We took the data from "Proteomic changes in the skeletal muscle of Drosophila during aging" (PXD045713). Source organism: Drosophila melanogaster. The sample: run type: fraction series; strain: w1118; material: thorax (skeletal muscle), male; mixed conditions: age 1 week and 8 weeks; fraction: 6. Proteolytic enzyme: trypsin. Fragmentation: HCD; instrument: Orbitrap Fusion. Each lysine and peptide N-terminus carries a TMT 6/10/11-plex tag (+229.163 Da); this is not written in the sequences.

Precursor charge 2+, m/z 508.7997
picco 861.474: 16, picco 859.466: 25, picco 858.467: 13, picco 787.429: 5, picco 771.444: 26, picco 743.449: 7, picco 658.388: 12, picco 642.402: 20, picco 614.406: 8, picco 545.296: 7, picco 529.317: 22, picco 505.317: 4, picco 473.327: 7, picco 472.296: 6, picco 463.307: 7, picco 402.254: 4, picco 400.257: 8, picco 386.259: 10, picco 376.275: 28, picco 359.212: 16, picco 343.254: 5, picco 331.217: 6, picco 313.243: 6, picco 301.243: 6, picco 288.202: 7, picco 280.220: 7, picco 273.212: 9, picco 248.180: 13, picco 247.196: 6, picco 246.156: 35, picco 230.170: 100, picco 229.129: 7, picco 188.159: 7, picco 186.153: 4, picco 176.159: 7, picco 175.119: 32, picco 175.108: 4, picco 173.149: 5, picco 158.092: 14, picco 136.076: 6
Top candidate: EIGLEAR
Reliability: 0.98
Modifications: only the fixed ones; Chemical formula: C41[13C]4H78N11[15N]O14; Calculated mass: 1015.5865 Da; Observed mass: 1015.585 Da; Residues the ladder does not order: none
Annotated peaks:
175.119  y1
246.156  y2
658.388  y6
359.212  b1
472.296  b2
529.317  b3
642.402  b4
771.444  b5
158.092  y1-NH3
229.129  y2-NH3
331.217  a1
614.406  a4
743.449  a5
230.170  tag ion